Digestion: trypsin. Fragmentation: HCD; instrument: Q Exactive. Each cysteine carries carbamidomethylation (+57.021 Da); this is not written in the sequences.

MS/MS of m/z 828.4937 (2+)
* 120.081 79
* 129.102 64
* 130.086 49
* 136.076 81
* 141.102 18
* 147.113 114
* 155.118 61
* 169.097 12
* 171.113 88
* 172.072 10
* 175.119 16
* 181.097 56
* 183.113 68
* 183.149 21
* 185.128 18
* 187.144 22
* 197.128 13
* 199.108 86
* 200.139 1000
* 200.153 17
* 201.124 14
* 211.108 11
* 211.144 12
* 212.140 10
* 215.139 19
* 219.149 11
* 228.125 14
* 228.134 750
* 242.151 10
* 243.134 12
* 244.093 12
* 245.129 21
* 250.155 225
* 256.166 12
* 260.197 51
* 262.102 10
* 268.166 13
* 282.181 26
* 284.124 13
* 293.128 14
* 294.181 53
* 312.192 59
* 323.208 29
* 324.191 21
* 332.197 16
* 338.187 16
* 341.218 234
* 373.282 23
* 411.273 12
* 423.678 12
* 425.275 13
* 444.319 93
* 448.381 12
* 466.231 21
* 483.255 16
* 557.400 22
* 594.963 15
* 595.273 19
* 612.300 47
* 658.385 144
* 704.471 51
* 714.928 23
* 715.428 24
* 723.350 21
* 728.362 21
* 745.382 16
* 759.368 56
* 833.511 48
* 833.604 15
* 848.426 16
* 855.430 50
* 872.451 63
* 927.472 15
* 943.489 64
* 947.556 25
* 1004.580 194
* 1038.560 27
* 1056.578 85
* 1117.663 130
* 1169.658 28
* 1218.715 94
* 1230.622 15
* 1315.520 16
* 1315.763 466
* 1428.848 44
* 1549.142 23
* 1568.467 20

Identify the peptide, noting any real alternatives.
NILPTLGNEFIALIK (secure, 99%)

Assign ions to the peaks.
120.081	imm F
129.102	y1-H2O
130.086	y1-NH3
147.113	y1
171.113	int. LG
172.072	int. GN
181.097	int. PT-H2O
183.149	int. LP-CO
185.128	int. IA
187.144	int. TL-CO
197.128	int. TL-H2O
199.108	int. PT
200.139	a2
211.108	b2-NH3
211.144	int. LP
215.139	int. TL
228.134	b2
244.093	int. NE
260.197	y2
294.181	int. LPT-H2O
312.192	int. LPT
323.208	b3-H2O
324.191	b3-NH3
332.197	int. FIA
341.218	b3
373.282	y3
425.275	int. ILPT
444.319	y4
483.255	int. PTLGN
557.400	y5
612.300	int. PTLGNE
658.385	y12(2+)
704.471	y6
714.928	y13(2+)
715.428	y13(2+)+i
833.511	y7
947.556	y8
1004.580	y9
1117.663	y10
1218.715	y11
1315.763	y12
1428.848	y13

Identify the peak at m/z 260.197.
The identity of the m/z 260.197 peak is y2: the last 2 residues (IK), charge 1+.

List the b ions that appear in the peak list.
b2 and b3.

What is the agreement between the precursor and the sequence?
The computed m/z is 828.4902; the error is therefore +4.3 ppm.